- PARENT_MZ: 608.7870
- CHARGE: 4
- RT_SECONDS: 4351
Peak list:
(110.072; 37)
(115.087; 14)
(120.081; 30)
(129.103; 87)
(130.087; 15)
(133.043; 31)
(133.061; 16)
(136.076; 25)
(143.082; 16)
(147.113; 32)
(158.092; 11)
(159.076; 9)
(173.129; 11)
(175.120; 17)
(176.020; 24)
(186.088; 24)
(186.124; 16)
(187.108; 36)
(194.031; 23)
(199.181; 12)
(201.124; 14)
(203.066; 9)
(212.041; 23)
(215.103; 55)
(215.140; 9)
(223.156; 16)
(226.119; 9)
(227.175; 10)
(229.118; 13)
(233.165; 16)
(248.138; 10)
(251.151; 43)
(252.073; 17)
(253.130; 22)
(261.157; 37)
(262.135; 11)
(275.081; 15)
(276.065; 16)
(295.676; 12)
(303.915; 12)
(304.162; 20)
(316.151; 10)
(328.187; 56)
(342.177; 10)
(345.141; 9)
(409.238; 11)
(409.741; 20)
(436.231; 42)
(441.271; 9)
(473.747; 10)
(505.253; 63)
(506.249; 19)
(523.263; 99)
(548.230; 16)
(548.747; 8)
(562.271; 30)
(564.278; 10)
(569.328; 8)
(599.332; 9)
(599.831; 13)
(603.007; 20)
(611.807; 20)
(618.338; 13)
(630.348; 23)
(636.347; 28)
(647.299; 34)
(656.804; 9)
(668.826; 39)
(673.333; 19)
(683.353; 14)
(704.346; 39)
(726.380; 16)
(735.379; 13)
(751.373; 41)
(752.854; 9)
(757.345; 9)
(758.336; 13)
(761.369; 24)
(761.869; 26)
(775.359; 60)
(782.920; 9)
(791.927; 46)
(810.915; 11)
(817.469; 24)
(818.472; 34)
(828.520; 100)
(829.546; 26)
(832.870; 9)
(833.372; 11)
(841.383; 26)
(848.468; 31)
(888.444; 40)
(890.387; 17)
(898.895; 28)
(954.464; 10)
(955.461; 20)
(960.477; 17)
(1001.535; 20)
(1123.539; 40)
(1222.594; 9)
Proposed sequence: HLGQSLDC[Carbamidomethyl]NANVYMRPWENK - 0.99
PTMs: carbamidomethylation on C8
Elemental formula: C104H158N32O32S2
Calculated monoisotopic mass: 2431.1161 Da
Matched intensity: 44%
Bond coverage: 14 of 19
Order not shown by the fragments: H1-L2, G3-Q4, M14-R15, P16-E18
Annotated peaks: 147.113 (y1), 261.157 (y2), 673.333 (y5), 960.477 (y7), 1123.539 (y8), 562.271 (y8^2+), 1222.594 (y9), 611.807 (y9^2+), 668.826 (y10^2+), 704.346 (y11^2+), 761.369 (y12^2+), 841.383 (y13^2+), 898.895 (y14^2+), 251.151 (b2), 436.231 (b4), 523.263 (b5), 262.135 (b5^2+), 636.347 (b6), 751.373 (b7), 548.747 (b10^2+), 129.103 (y1-18), 130.087 (y1-17), 752.854 (y12-17^2+), 832.870 (y13-17^2+), 890.387 (y14-17^2+), 505.253 (b5-18), 253.130 (b5-18^2+), 618.338 (b6-18), 223.156 (a2), 316.151 (int. SLD), 110.072 (Imm-H), 133.043 (Imm-C(cam)), 136.076 (Imm-Y), 761.869 (y12^2+ isotope), 833.372 (y13-17^2+ isotope)

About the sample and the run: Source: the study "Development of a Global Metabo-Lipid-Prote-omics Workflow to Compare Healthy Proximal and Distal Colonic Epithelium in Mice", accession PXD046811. The sample was prepared from Mus musculus. Sample details: genotype: wild type; health: healthy. Protein cleavage by trypsin. Recorded with HCD fragmentation (instrument: Q Exactive HF-X).